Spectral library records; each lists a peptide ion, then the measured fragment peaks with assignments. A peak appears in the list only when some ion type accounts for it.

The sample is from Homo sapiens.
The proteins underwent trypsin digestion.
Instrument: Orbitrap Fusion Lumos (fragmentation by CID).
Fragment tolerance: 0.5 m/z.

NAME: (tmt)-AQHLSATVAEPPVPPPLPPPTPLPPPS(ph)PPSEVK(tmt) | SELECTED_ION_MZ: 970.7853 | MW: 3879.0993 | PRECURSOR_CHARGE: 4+
672.61 : 1.000 y10^2+
623.25 : 0.185 y10-H3PO4^2+
623.94 : 0.184 y9^2+
1164.52 : 0.147 b21^2+
777.53 : 0.106 y12^2+
1237.55 : 0.094 b10
885.37 : 0.083 y6
1530.85 : 0.082 b13
876.02 : 0.080 y15-H3PO4^2+
1343.60 : 0.071 y10
1531.90 : 0.067 b13 13C
924.43 : 0.059 y16-H3PO4^2+
886.38 : 0.051 y6 13C
1344.56 : 0.045 y10 13C
1166.71 : 0.045 y20-H2O^2+
1007.48 : 0.042 b18-H2O^2+
765.85 : 0.039 b13^2+
1175.83 : 0.038 y20^2+
1322.41 : 0.029 y23^2+
END
Estimated confidence: 95%

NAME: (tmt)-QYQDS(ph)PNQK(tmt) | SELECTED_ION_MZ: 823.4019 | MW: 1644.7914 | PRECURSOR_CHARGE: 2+
715.28 : 1.000 y4
764.29 : 0.934 b4
833.31 : 0.874 b5-H3PO4
814.38 : 0.837 prec-H2O^2+
784.43 : 0.818 y5-H3PO4
899.27 : 0.237 y6-H3PO4
882.32 : 0.233 y5
1190.48 : 0.203 y8-H3PO4
649.19 : 0.168 b3
376.33 : 0.167 y1
504.25 : 0.159 y2
358.21 : 0.156 b1
521.26 : 0.149 b2
864.29 : 0.143 y5-H2O
716.29 : 0.132 y4 13C
1172.37 : 0.119 b8-H3PO4
1288.57 : 0.077 y8
618.22 : 0.067 y3
1142.39 : 0.052 b7
END
Estimated confidence: 99%